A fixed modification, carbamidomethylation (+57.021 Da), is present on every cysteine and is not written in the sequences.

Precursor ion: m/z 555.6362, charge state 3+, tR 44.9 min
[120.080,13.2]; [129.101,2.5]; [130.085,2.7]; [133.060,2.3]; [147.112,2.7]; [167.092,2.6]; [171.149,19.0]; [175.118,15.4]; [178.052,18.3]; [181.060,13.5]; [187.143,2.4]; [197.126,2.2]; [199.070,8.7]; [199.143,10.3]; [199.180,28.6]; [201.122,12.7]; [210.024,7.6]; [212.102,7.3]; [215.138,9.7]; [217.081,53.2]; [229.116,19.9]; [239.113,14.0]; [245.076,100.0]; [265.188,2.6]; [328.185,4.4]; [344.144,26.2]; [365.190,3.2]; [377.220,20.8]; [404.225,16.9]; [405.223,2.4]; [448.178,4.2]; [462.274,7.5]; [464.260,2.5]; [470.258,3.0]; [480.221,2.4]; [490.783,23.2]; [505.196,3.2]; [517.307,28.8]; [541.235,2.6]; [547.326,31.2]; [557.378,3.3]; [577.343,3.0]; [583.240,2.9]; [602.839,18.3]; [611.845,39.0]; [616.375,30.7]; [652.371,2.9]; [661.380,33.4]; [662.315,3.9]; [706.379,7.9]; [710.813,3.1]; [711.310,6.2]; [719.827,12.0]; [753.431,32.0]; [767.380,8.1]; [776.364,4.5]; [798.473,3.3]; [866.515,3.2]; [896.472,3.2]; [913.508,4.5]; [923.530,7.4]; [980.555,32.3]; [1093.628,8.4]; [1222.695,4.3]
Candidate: DEVVELGGLHVIGTAR
Match probability: 0.99
Alternatives: nothing close
PTMs: none
Theoretical neutral mass: 1663.8893 Da
Explained intensity: 72%
Bonds covered: 12 of 15
Organism: Amycolatopsis mediterranei
Fragment annotation: 175.118 is y1 +R | 404.225 is y4 +GTA | 517.307 is y5 +I | 616.375 is y6 +V | 753.431 is y7 +H | 377.220 is y7^2 | 866.515 is y8 +L | 923.530 is y9 +G | 462.274 is y9^2 | 980.555 is y10 +G | 490.783 is y10^2 | 547.326 is y11^2 +L | 1222.695 is y12 +E | 611.845 is y12^2 | 661.380 is y13^2 +V | 245.076 is b2 +DE | 344.144 is b3 +V | 602.839 is y12-H2O^2 | 652.371 is y13-H2O^2 | 217.081 is a2 | 171.149 is internal VV-CO | 199.143 is internal VV | 201.122 is internal EV-CO | 229.116 is internal EV | 328.185 is internal EVV | 365.190 is internal GGLH

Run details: The specimen is from Amycolatopsis mediterranei S699. Conditions of this sample: material: cells. The proteins were cleaved with trypsin. The instrument used was Q Exactive.